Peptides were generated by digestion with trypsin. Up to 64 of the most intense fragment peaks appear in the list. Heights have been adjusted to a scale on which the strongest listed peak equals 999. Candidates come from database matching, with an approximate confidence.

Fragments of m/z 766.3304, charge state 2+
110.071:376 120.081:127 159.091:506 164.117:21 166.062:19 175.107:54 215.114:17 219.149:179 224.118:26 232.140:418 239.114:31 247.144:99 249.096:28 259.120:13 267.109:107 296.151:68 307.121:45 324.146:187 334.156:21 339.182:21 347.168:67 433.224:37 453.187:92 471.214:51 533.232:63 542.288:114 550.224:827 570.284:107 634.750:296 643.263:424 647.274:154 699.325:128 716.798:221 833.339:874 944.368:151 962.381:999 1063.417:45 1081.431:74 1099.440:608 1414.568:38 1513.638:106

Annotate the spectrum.
232.14: y2, 347.17: y3, 533.23: y5, 647.27: y6, 833.34: y8, 962.38: y9, 1099.44: y10, 550.22: y10²⁺, 643.26: y11²⁺, 716.80: y12²⁺, 247.14: b2, 433.22: b3, 570.28: b4, 699.33: b5, 215.11: y2-NH3, 944.37: y9-H2O, 1081.43: y10-H2O, 634.75: y11-NH3²⁺, 1414.57: y12-H2O, 219.15: a2, 542.29: a4, 239.11: HE-CO internal, 249.10: HE-H2O internal, 267.11: HE internal, 296.15: WH-CO internal, 324.15: WH internal, 334.16: FW internal, 453.19: WHE internal, 471.21: FWH internal, 110.07: H immonium, 120.08: F immonium, 159.09: W immonium

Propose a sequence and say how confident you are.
{"VFWHEGENGEDGR": 0.99}

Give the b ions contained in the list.
b2, b3, b4 and b5.